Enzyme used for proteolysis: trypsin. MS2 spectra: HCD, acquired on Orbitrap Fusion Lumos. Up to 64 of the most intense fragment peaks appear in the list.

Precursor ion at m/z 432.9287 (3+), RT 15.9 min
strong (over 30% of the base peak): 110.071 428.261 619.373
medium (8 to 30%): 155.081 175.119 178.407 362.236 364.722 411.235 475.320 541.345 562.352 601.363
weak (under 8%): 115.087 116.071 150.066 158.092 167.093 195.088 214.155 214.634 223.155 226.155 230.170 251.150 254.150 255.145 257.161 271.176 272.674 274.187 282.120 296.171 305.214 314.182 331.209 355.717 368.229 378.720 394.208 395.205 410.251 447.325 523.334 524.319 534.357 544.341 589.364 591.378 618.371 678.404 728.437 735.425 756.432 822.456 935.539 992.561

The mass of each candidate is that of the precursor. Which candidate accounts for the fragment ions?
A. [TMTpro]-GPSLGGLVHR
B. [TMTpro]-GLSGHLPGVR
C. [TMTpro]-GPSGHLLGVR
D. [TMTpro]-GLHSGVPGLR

B. b and y ions with a match: 3 for A, 17 for B, 5 for C and 10 for D.

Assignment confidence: 0.99
Fragment ions: 175.119 y1 +R; 274.187 y2 +V; 331.209 y3 +G; 428.261 y4 +P; 214.634 y4 2+; 541.345 y5 +L; 271.176 y5 2+; 678.404 y6 +H; 735.425 y7 +G; 822.456 y8 +S; 935.539 y9 +L; 362.236 b1 +[TMTpro]-G; 475.320 b2 +L; 562.352 b3 +S; 619.373 b4 +G; 756.432 b5 +H; 378.720 b5 2+; 158.092 y1-NH3; 257.161 y2-NH3; 314.182 y3-NH3; 410.251 y4-H2O; 411.235 y4-NH3; 524.319 y5-NH3; 544.341 b3-H2O; 601.363 b4-H2O; 447.325 a2; 534.357 a3; 591.378 a4; 728.437 a5; 155.081 int. PG; 167.093 int. GH-CO; 195.088 int. GH; 223.155 int. HL-CO; 251.150 int. HL; 254.150 int. PGV; 282.120 int. SGH; 395.205 int. LSGH; 110.071 imm H; 305.214 intact tag